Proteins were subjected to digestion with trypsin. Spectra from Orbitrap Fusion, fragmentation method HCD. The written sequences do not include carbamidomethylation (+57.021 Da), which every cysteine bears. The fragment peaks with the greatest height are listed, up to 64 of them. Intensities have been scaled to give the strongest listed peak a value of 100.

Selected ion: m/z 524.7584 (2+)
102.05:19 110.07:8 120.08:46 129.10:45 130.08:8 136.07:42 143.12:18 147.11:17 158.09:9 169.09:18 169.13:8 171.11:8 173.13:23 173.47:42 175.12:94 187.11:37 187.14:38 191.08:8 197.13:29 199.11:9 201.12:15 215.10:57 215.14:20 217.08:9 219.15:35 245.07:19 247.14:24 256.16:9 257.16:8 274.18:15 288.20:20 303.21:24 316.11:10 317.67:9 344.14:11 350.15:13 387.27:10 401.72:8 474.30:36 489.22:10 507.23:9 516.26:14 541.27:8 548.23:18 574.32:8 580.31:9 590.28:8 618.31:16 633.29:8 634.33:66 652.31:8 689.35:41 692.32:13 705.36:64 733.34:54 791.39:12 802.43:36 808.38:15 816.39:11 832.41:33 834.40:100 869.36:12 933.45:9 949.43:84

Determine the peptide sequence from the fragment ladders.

The precursor at m/z 524.7584 with charge 2+ has a neutral mass of 1047.502 Da.

Series: y; read from: C-terminus; start: water plus a proton (19.018):
y1 175.12: +156.10 = R
y2 274.18: +99.06 = V
y3 387.27: +113.09 = L/I
y4 474.30: +87.03 = S
y5 634.33: +160.03 = C(+57.02)
y6 705.36: +71.03 = A
y7 834.40: +129.04 = E
y8 949.43: +115.03 = D
Step from the last y ion to MH+: 99.08 = V

The b series is read from the N-terminus and starts from a proton (1.007):
b2 215.10: +214.09 = a gap consistent with D + V
b3 344.14: +129.04 = E

Peptide: VDEACSLVR | calculated mass: 1047.502 Da. Telling L from I takes more than these masses.

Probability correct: 0.99
Labelled peaks:
102.05 → E immonium
158.09 → y1-17
175.12 → y1
187.11 → a2
215.10 → b2
257.16 → y2-17
274.18 → y2
316.11 → internal DEA
317.67 → y5(2+)
344.14 → b3
387.27 → y3
474.30 → y4
634.33 → y5
705.36 → y6
816.39 → y7-18
834.40 → y7
949.43 → y8